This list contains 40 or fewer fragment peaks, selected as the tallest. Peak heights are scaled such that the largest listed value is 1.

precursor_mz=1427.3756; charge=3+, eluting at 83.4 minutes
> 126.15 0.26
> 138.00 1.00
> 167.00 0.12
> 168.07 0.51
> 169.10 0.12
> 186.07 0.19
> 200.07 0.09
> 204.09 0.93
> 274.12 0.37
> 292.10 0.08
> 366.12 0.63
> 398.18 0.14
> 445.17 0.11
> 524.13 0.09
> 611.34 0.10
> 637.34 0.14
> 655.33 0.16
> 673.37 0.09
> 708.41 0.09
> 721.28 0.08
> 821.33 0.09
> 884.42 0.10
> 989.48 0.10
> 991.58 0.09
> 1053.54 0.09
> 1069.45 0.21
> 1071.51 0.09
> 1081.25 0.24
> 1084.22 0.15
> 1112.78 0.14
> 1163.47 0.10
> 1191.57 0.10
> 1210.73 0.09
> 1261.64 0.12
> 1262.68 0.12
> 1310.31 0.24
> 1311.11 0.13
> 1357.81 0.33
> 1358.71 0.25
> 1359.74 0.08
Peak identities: {"200.07": "b2+", "524.13": "y4+", "637.34": "y5+", "655.33": "b7-H2O+", "673.37": "b7+", "708.41": "y6+", "821.33": "y7+", "884.42": "b9+", "989.48": "y17++ or y27-H2O+++", "1053.54": "b10-NH3+", "1163.47": "y10+", "1261.64": "y23++", "1310.31": "y24++", "1357.81": "y12+", "1358.71": "y12+ 13C"}
Candidate: AQGTLTTPNWPESDYPPGISCSWHIIAPPDQVIALTFEK
Confidence: highly likely
Modifications: none; Elemental formula: C196H291N47O59S; Theoretical neutral mass: 4279.0936 Da; Precursor error: +2.7 ppm; Share of listed intensity explained: 25%; Bonds covered: 11 of 38; Neutral mass: 4279.105 Da

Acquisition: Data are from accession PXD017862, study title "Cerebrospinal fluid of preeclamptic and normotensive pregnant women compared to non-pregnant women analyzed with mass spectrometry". Sample species: Homo sapiens. Experimental condition: material: cerebrospinal fluid; clinical group: non-pregnant. Cleaved with trypsin. Peptides were fragmented with HCD and the spectra were recorded on Orbitrap Fusion Lumos. Fragment tolerance: 0.5 m/z.